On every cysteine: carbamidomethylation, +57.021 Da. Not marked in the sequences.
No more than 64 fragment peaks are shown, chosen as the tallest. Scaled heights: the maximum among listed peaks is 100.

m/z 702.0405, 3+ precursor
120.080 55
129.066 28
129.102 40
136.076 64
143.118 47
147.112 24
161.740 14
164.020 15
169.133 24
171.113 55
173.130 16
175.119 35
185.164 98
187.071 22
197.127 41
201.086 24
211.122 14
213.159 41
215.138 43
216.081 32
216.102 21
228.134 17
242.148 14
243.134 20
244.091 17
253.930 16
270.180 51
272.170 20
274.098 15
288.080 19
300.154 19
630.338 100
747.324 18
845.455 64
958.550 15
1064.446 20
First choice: IVGLEIGADDYISKPFNPR
Posterior probability: 0.90
Other candidates: none
Share of listed intensity explained: 69%
Bond coverage: 7 of 18
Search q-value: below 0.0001
Protein match: DNA-binding dual transcriptional regulator OmpR (ompR, B4EZJ3)
Residues: 92-110
Residues the ladder does not order: I1-V2, L4-Y11, S13-K14, P15-N17
Fragment assignments:
120.080 55 F immonium
129.066 28 internal GA
129.102 40 ?
136.076 64 Y immonium
143.118 47 internal GL-CO
147.112 24 ?
161.740 14 ?
164.020 15 ?
169.133 24 ?
171.113 55 internal GL
173.130 16 ?
175.119 35 y1
185.164 98 a2
187.071 22 internal AD
197.127 41 ?
201.086 24 ?
211.122 14 ?
213.159 41 b2
215.138 43 internal LE-CO
216.081 32 ?
216.102 21 ?
228.134 17 ?
242.148 14 internal IGA
243.134 20 internal LE
244.091 17 internal GAD
253.930 16 ?
270.180 51 b3
272.170 20 y2
274.098 15 ?
288.080 19 ?
300.154 19 internal GLE
630.338 100 y5
747.324 18 ?
845.455 64 y7
958.550 15 y8
1064.446 20 ?

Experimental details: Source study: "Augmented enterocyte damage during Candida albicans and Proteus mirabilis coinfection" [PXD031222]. The study covers Candida albicans and Proteus mirabilis HI4320. Experimental condition: strain: HI4320; medium: KBM cell culture medium; treatment: none (unconditioned medium); time: 5 h. Protein cleavage by trypsin. MS/MS acquired on Q Exactive HF.